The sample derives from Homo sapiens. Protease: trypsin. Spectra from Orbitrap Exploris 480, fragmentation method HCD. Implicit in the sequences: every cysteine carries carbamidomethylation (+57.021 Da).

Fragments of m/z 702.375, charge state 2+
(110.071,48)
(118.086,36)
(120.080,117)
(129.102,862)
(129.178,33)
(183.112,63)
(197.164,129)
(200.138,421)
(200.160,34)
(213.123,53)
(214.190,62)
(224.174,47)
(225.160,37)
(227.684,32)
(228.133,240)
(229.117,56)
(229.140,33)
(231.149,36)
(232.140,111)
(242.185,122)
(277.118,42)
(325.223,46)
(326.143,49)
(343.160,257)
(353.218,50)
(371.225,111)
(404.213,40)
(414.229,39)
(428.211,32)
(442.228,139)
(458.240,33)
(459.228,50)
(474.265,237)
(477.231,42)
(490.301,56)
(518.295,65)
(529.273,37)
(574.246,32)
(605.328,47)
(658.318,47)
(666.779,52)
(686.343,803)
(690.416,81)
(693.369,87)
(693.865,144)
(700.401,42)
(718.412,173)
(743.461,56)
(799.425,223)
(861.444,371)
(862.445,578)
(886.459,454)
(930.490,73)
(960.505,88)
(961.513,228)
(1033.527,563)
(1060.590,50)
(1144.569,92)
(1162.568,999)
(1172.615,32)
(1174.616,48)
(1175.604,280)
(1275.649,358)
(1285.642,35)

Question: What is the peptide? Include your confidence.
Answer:
#1 KIEFSLPDLEGR (99%)

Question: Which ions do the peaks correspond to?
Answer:
- imm F, 120.08
- a2, 214.19
- b2-H2O, 224.17
- b2-NH3, 225.16
- internal DL, 229.12
- y2, 232.14
- b2, 242.19
- internal EF, 277.12
- b3-H2O, 353.22
- b3, 371.23
- y4, 474.27
- internal IEFS, 477.23
- a4, 490.30
- b4, 518.30
- b5, 605.33
- y6, 686.34
- a6, 690.42
- parent-H2O²⁺, 693.37
- parent-NH3²⁺, 693.87
- b6-H2O, 700.40
- b6, 718.41
- y7, 799.43
- y8, 886.46
- b8, 930.49
- y9, 1033.53
- y10, 1162.57
- b10, 1172.62
- y11, 1275.65

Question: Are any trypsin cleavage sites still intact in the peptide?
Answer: The number of missed sites is 1: after K1.

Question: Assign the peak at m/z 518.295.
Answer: At m/z 518.295 the ion is b4, which denotes the first 4 residues (KIEF), charge 1+.